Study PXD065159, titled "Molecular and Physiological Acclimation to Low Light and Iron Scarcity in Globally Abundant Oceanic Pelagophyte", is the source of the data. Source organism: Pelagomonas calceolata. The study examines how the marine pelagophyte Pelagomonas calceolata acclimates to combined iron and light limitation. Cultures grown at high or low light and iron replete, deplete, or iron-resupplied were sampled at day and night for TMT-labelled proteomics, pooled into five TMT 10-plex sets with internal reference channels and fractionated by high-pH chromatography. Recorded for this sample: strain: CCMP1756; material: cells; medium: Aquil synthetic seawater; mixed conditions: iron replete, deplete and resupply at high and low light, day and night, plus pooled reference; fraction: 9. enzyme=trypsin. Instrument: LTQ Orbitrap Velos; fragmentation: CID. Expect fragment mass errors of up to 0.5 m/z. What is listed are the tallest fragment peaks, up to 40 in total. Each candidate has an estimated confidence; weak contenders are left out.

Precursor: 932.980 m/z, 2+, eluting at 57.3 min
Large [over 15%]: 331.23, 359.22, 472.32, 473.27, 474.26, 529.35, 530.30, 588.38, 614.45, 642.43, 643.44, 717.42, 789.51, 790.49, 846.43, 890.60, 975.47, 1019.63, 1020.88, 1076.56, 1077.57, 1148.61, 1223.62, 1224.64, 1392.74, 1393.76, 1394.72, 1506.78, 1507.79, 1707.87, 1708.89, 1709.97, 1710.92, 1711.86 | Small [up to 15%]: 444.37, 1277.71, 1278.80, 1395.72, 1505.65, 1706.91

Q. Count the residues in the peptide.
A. Residues: 14.

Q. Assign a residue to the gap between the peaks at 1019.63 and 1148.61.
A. That is a gap of 128.98, so it matches glutamate (E) (residue mass 129.04).

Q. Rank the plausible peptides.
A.
  [+229.1629]-EIGIFTEEEDIQGR 99%

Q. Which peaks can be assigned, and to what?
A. 331.23 = a1+, 359.22 = b1+, 444.37 = a2+, 472.32 = b2+, 473.27 = y4+, 474.26 = y4+ 13C, 529.35 = b3+, 530.30 = b3+ 13C, 588.38 = y5+, 614.45 = a4+, 642.43 = b4+, 643.44 = b4+ 13C, 717.42 = y6+, 789.51 = b5+, 790.49 = b5+ 13C, 846.43 = y7+, 890.60 = b6+, 975.47 = y8+, 1019.63 = b7+, 1076.56 = y9+, 1077.57 = y9+ 13C, 1148.61 = b8+, 1223.62 = y10+, 1224.64 = y10+ 13C, 1277.71 = b9+, 1278.80 = b9+ 13C, 1392.74 = b10+, 1393.76 = y12+, 1394.72 = y12+ 13C, 1506.78 = y13+, 1507.79 = y13+ 13C

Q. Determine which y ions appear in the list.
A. y4, y5, y6, y7, y8, y9, y10, y12 and y13.

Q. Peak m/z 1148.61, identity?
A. That peak, m/z 1148.61, is b8+: the first 8 residues (EIGIFTEE), charge 1+.

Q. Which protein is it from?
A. P-type Ca(2+) transporter (PCAL00307_LOCUS8079, A0A7S3ZSM2), residues 623 to 636.